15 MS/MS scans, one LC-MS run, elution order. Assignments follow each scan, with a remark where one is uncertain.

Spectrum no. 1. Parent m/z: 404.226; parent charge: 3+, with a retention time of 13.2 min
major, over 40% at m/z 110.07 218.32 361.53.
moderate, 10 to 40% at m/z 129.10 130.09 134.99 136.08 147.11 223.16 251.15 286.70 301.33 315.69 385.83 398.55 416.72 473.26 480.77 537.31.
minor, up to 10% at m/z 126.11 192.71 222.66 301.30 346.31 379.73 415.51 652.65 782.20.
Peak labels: 147.11 y1 | 286.70 y4^2 | 379.73 y6^2 | 480.77 y8^2 | 537.31 y9^2 | 251.15 b2 | 129.10 y1-H2O | 130.09 y1-NH3 | 223.16 a2 | 398.55 precursor-NH3^3 | 110.07 imm. H
Ranked matches:
- HLSDADRLRK (0.90)
Order not fixed by the main ion series: S3-D4, A5-D6, R7-R9

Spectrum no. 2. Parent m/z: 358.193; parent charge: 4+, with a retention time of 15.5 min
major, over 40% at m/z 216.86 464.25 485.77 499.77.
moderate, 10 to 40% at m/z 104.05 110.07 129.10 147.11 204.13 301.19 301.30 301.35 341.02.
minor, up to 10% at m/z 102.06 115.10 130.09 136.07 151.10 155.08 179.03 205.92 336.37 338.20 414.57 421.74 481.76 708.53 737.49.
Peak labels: 147.11 y1 | 204.13 y2 | 301.19 y3 | 151.10 y3^2 | 464.25 b8^2 | 499.77 b9^2 | 129.10 y1-H2O | 130.09 y1-NH3 | 155.08 int. PG | 104.05 imm. M | 110.07 imm. H | 136.07 imm. Y
Ranked matches:
- GHRRTYVGAMPGK (0.90)
Order not fixed by the main ion series: G1-G8

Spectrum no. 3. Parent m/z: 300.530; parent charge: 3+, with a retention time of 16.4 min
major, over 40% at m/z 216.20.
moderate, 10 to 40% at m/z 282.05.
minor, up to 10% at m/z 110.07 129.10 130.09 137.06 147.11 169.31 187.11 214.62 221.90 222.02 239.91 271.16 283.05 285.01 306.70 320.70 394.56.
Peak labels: 147.11 y1 | 214.62 b3^2 | 271.16 b4^2 | 320.70 b5^2 | 129.10 y1-H2O | 130.09 y1-NH3
Ranked matches:
- RRDIVLK (0.85)
Order not fixed by the main ion series: R1-D3

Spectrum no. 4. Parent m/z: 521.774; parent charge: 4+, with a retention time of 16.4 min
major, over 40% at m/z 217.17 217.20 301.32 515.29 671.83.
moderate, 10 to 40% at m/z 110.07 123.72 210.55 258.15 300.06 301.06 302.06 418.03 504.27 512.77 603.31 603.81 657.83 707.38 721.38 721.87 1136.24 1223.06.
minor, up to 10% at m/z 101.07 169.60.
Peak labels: 515.29 y5 | 258.15 y5^2 | 603.31 b11^2 | 671.83 b12^2 | 721.38 b13^2 | 101.07 a1 | 110.07 imm. H
Ranked matches:
- QATSTRRSYPGHVQPATAR (0.60)

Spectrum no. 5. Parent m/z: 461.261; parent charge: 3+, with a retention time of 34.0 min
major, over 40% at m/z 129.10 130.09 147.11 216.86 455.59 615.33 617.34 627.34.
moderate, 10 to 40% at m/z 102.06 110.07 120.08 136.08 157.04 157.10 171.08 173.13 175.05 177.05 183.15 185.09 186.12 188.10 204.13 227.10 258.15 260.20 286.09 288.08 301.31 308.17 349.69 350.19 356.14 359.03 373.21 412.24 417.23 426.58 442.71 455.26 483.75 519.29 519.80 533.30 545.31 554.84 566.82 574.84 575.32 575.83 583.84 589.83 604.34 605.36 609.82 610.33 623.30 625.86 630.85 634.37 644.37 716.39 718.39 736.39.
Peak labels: 147.11 y1 | 204.13 y2 | 583.84 y9^2 | 634.37 y10^2 | 483.75 b7^2 | 589.83 b9^2 | 129.10 y1-H2O | 130.09 y1-NH3 | 186.12 y2-H2O | 575.32 y9-NH3^2 | 625.86 y10-NH3^2 | 609.82 b10-NH3^2 | 188.10 a2 | 455.26 precursor-H2O^3 | 455.59 precursor-NH3^3 | 120.08 imm. F | 136.08 imm. Y
Ranked matches:
- NTFRQYRVLGK (0.85)
Order not fixed by the main ion series: F3-R7, V8-L9

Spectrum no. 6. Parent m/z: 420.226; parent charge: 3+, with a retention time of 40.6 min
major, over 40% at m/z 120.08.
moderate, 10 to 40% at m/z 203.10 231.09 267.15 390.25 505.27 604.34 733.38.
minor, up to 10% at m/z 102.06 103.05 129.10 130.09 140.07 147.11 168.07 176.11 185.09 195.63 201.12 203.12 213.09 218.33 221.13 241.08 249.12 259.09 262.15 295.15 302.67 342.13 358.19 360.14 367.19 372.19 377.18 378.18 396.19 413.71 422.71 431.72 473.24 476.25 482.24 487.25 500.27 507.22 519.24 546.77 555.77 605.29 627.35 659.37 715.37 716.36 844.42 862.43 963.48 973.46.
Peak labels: -
Ranked matches: unknown
A peptide near this m/z would explain some peaks: FFTEEVDSRK, charge 3, m/z 419.88; its peaks: 147.11 y1 | 295.15 b2 | 390.25 y3 | 396.19 b3 | 505.27 y4 | 604.34 y5 | 733.38 y6 | 862.43 y7 | 963.48 y8

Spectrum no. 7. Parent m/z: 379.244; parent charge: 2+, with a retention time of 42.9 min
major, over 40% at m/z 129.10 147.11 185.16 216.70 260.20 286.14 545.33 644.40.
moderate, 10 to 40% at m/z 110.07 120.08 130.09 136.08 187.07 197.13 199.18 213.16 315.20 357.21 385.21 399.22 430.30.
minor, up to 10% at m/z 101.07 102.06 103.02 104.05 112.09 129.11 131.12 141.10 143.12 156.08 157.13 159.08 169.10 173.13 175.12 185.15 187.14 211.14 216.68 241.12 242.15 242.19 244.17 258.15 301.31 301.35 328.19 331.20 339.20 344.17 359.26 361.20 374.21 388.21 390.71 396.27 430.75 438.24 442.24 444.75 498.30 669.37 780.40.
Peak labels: 147.11 y1 | 260.20 y2 | 359.26 y3 | 430.30 y4 | 545.33 y5 | 644.40 y6 | 213.16 b2 | 328.19 b3 | 399.22 b4 | 498.30 b5 | 129.10 y1-H2O | 130.09 y1-NH3 | 242.19 y2-H2O | 185.16 a2 | 159.08 int. DA-CO | 187.07 int. DA | 286.14 int. VDA | 385.21 int. VDAV
Ranked matches:
- IVDAVIK (0.95)
Order not fixed by the main ion series: none

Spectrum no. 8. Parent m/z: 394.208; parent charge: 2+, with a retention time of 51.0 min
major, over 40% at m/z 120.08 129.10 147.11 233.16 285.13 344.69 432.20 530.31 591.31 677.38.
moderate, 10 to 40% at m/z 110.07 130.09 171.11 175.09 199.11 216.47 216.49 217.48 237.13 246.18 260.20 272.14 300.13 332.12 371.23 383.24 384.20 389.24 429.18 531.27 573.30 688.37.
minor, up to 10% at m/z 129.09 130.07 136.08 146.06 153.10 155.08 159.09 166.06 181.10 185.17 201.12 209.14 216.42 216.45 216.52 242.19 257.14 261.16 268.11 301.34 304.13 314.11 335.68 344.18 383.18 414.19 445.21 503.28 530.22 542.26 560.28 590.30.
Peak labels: -
Ranked matches: none found

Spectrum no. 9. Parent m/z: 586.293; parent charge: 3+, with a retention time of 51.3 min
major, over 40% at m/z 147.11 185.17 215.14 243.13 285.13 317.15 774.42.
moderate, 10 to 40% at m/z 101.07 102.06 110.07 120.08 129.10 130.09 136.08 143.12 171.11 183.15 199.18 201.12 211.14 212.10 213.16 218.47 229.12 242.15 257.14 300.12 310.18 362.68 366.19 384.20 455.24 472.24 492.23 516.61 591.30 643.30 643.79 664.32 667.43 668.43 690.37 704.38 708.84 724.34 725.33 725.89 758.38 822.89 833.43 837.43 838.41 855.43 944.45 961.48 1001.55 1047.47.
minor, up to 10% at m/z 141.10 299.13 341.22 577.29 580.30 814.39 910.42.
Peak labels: -
Ranked matches: none found

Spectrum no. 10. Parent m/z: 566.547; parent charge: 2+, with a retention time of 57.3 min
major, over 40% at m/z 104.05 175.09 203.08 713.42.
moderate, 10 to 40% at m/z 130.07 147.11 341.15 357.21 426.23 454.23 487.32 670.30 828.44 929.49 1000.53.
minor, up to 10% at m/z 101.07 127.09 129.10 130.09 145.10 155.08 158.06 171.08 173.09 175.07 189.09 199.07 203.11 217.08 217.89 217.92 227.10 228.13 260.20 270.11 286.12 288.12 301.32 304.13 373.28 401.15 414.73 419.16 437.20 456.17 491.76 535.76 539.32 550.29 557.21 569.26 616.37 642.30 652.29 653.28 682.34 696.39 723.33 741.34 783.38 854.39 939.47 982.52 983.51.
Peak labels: -
Ranked matches: no reliable match
A peptide near this m/z would explain some peaks: MATDPENIIK, charge 2, m/z 566.29; its peaks: 147.11 y1 | 203.08 b2 | 260.20 y2 | 304.13 b3 | 373.28 y3 | 419.16 b4 | 487.32 y4 | 616.37 y5 | 713.42 y6 | 828.44 y7 | 929.49 y8 | 1000.53 y9

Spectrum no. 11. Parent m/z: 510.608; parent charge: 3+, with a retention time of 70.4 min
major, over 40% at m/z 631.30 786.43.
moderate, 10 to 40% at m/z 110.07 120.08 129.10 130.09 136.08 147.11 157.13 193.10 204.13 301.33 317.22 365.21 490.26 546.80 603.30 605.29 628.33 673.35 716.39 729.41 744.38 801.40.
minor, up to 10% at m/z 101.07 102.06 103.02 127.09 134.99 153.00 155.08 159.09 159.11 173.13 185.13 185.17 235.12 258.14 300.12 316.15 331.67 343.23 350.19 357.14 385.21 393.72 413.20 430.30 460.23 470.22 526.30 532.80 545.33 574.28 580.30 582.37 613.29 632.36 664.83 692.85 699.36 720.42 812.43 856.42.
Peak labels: 147.11 y1 | 204.13 y2 | 801.40 y8 | 729.41 b6 | 365.21 b6^2 | 628.33 b11^2 | 129.10 y1-H2O | 130.09 y1-NH3 | 258.14 y3-NH3 | 101.07 imm. Q | 102.06 imm. E
Ranked matches:
- MAIKERPDQVSAGK (0.25)
- EVLASKTGLFFSCK (0.15)
More than one sequence is compatible with the scan.

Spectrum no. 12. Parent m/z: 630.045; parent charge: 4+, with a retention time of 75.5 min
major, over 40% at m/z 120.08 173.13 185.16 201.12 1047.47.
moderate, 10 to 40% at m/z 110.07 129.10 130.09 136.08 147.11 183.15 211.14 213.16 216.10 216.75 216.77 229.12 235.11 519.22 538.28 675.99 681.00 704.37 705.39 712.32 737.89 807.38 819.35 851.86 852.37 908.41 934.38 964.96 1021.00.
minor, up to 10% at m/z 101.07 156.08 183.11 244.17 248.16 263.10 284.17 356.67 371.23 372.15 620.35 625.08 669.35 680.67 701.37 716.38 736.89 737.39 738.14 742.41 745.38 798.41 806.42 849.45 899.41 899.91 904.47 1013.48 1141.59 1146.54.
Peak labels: -
Ranked matches: unknown

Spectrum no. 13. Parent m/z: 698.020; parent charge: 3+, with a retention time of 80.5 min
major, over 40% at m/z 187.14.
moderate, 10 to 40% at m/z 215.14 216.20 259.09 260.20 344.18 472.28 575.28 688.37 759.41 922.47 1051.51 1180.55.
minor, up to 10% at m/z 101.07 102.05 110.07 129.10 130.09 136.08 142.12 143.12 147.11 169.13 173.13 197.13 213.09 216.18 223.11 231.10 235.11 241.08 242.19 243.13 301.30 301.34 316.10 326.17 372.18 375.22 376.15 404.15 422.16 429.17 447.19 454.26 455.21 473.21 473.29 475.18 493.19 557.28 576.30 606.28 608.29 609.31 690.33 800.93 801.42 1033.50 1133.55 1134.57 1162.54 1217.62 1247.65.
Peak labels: -
Ranked matches: no confident match

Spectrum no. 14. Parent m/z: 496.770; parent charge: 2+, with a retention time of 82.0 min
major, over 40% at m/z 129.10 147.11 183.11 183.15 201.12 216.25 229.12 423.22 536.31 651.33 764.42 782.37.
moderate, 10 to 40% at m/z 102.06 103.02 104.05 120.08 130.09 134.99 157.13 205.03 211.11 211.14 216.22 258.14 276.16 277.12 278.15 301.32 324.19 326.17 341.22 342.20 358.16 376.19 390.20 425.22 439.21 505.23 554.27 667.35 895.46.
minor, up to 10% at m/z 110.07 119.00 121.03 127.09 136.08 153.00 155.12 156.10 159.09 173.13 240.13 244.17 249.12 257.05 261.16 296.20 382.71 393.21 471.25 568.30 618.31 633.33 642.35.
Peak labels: 147.11 y1 | 276.16 y2 | 423.22 y3 | 536.31 y4 | 651.33 y5 | 326.17 y5^2 | 764.42 y6 | 382.71 y6^2 | 229.12 b2 | 342.20 b3 | 129.10 y1-H2O | 130.09 y1-NH3 | 258.14 y2-H2O | 633.33 y5-H2O | 211.11 b2-H2O | 324.19 b3-H2O | 439.21 b4-H2O | 102.06 a1 | 201.12 a2 | 249.12 int. FE-CO | 261.16 int. LF | 277.12 int. FE | 376.19 int. DLF | 390.20 int. LFE | 505.23 int. DLFE | 120.08 imm. F
Ranked matches:
- EVLDLFEK (0.95)
Order not fixed by the main ion series: E1-V2

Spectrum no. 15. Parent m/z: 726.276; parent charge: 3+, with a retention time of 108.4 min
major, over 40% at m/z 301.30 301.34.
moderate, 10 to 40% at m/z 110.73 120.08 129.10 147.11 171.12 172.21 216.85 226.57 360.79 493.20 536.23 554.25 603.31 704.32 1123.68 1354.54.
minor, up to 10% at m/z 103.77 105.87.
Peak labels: -
Ranked matches: no peptide assigned

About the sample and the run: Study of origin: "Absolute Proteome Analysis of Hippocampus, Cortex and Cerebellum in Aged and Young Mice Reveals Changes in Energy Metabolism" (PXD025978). The sample was taken from Mus musculus. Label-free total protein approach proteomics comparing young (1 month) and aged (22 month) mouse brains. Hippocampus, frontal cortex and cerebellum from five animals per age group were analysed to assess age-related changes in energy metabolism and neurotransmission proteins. Sample conditions: strain: C57BL/10J; extract: SDS lysate, MED FASP LysC and trypsin digest. Proteins were subjected to digestion with trypsin. Mass spectrometer Q Exactive HF, fragmentation HCD.